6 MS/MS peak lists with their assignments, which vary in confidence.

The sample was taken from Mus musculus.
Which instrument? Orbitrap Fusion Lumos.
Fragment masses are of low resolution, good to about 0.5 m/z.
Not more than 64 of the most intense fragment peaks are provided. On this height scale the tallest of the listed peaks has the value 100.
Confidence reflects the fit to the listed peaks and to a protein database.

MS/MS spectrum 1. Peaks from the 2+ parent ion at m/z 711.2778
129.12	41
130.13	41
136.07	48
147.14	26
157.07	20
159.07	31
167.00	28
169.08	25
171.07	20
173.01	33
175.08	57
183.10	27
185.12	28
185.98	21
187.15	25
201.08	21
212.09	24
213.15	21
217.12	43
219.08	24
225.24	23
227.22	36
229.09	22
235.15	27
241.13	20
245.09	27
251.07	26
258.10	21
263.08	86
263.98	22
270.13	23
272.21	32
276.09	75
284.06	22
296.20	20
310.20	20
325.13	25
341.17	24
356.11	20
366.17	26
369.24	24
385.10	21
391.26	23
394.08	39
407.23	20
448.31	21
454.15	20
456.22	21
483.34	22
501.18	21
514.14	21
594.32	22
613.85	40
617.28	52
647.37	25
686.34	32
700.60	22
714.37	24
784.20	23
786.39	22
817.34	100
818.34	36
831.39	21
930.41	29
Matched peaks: y1 175.08, y2 276.09, y3 391.26, y5 617.28, y6 784.20, b2 263.08, b3 394.08, y1-H2O 157.07, y2-H2O 258.10, y6-H3PO4 686.34, y7-H3PO4 817.34, y8-H3PO4 930.41, b2-H2O 245.09, a2 235.15, a3 366.17, y7-H3PO4 13C 818.34
Candidate: FDMLMS(ph)PEDTR (99%)
Protein's organism: Mus musculus; Residues the ladder does not order: F1-D2, L4-M5, P7-E8

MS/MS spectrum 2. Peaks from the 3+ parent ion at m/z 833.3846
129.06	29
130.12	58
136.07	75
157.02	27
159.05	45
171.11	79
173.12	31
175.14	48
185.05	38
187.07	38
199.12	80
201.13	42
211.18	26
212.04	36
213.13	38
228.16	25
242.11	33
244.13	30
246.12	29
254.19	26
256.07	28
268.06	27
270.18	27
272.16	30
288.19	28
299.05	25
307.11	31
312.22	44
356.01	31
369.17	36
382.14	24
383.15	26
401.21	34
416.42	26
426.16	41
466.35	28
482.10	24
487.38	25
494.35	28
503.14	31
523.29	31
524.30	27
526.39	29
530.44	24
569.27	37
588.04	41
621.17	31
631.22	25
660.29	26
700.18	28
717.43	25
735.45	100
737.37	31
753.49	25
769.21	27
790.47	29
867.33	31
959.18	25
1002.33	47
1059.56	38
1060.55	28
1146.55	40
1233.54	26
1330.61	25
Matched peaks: -
Candidate: no reliable match

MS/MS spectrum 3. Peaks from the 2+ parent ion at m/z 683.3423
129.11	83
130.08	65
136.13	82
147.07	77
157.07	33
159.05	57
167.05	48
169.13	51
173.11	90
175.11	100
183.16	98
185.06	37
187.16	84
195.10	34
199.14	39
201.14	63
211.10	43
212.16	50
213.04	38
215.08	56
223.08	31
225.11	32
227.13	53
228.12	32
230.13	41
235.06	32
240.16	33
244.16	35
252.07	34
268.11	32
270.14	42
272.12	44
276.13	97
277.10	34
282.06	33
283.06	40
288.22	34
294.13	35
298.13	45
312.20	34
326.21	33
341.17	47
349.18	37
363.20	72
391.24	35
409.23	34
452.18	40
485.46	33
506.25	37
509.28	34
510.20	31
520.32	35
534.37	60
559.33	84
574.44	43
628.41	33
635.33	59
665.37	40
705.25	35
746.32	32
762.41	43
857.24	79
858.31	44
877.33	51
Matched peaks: y1 175.11, y3 349.18, y5 559.33, b2 201.14, b3 298.13, y6-H3PO4 628.41, a2 173.11, a3 270.14
Candidate: LSPLTQS(ph)PLSSR (90%); else LSPLT(ph)QSPLSSR (10%)
These differ only in where the modification sits.
Protein's organism: Mus musculus; Residues the ladder does not order: L1-S2, L4-S7, P8-L9

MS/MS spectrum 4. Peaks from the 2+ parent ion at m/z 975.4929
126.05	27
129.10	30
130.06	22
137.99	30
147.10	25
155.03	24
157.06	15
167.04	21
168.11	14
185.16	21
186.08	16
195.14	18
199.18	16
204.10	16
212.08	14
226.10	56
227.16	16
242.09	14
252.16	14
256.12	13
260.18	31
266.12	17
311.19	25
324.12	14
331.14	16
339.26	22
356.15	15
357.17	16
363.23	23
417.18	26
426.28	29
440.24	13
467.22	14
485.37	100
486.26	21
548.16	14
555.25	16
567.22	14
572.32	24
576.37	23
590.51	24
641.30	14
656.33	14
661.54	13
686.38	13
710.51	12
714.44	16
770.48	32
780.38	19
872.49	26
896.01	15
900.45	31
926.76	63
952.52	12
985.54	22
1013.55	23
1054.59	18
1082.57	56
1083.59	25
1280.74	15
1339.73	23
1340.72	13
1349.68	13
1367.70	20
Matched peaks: y1 147.10, y2 260.18, y3 331.14, y5 485.37, y6 572.32, y8 770.48, y13 1349.68, b3 417.18, b6 714.44, b8 900.45, b9 1013.55, y1-H2O 129.10, y2-H2O 242.09, y5-H2O 467.22, y7-NH3 656.33, y10-H3PO4 952.52, b10-H3PO4 1082.57, b12-H3PO4 1280.74, b13-H3PO4 1367.70, a6 686.38, a8 872.49, a9 985.54, p-H3PO4(2+) 926.76, b10-H3PO4 13C 1083.59
Candidate: MERPSISVIS(ph)PTSPGALK (95%)
Protein's organism: Mus musculus; Residues the ladder does not order: M1-R3, P4-S5, S7-V8, P11-T12, P14-G15

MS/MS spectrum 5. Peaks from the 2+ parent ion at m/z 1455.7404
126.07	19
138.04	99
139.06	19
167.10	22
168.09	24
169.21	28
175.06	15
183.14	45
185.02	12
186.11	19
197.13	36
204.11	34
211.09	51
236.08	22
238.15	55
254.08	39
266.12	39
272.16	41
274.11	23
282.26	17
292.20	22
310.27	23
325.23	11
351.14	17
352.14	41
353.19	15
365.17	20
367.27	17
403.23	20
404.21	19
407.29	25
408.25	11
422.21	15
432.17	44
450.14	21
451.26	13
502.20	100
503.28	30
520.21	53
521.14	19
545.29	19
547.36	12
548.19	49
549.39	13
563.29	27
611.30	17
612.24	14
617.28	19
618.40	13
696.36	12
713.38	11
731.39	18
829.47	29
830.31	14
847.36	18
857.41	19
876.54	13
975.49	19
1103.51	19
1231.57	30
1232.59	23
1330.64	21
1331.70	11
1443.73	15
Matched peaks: y1 175.06, y2 272.16, y3 403.23, y4 502.20, y5 617.28, y7 847.36, y8 975.49, y9 1103.51, y10 1231.57, y11 1330.64, y12 1443.73, b2 211.09, b3 310.27, b4 407.29, b8 857.41, y2-H2O 254.08, b3-H2O 292.20, b6-H3PO4 563.29, a2 183.14, a3 282.26, a8 or y7-H2O 829.47, y4 13C 503.28, y10 13C 1232.59, y11 13C 1331.70
Candidate: IPVPSS(ph)PVPIATIDLVQQQTEDVMPR (75%); else IPVPS(ph)SPVPIATIDLVQQQTEDVMPR (20%)
These differ only in where the modification sits.
Protein's organism: Mus musculus

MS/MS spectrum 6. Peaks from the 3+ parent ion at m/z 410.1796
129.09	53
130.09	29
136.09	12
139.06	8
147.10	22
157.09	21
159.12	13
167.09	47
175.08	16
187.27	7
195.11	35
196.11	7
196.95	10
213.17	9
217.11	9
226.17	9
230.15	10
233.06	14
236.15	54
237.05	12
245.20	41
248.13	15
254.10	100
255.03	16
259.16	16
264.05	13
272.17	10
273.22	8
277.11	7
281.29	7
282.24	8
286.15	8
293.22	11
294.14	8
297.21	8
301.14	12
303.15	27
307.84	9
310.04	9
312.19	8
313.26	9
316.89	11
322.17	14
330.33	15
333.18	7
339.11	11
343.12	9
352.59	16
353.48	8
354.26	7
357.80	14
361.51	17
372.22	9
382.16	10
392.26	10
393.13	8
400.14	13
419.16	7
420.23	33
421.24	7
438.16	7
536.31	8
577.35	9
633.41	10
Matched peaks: y1 147.10, y2 248.13, y5 577.35, y6(2+) 357.80, y1-H2O 129.09, y2-H2O 230.15, b2-H3PO4 157.09, b3-H3PO4 254.10, imm Y 136.09
Candidate: SS(ph)PYHSELTK (65%); else S(ph)SPYHSELTK (15%); else SSPY(ph)HSELTK (10%)
These differ only in where the modification sits.
Protein's organism: Mus musculus